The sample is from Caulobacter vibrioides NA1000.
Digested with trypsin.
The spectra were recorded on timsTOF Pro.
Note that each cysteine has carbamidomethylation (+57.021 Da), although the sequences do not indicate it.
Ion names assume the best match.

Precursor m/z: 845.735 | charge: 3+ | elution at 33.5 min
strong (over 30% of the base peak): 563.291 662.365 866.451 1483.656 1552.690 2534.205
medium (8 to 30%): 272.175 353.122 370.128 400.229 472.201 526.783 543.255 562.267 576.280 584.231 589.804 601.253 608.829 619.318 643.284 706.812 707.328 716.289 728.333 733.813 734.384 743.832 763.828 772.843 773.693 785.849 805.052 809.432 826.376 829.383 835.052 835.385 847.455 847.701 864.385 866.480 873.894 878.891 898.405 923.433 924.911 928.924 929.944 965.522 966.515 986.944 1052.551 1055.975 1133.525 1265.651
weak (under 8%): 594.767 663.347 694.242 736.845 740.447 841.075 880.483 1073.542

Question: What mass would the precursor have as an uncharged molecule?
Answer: M = (m/z − 1.00728) × 3 = 2534.183 Da.

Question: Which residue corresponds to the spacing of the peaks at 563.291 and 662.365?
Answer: Measured gap 99.074 versus residue mass 99.068: a match to valine (V).

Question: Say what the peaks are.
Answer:
272.175: y2+
400.229: y3+
526.783: y9++
563.291: y4+
584.231: b6-NH3+
601.253: b6+
619.318: y11++
662.365: y5+
706.812: b13++
733.813: b14-NH3++
785.849: b15++
809.432: y6+
826.376: b16-H2O++
835.385: b16++
866.451: y7+
928.924: b18-NH3++
965.522: y8+
1052.551: y9+
1483.656: b14+
1552.690: b15-H2O+

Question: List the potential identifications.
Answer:
  SGNDNLKPEEVDNASVGFVYQPR - firm

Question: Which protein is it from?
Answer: TonB-dependent outer membrane receptor (CCNA_01034, A0A0H3C8G9), residues 818 to 840.

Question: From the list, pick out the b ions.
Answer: b6, b13, b14, b15 and b16.

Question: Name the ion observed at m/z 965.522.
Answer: mz=965.522; ion=y8+; description=the last 8 residues (VGFVYQPR), charge 1+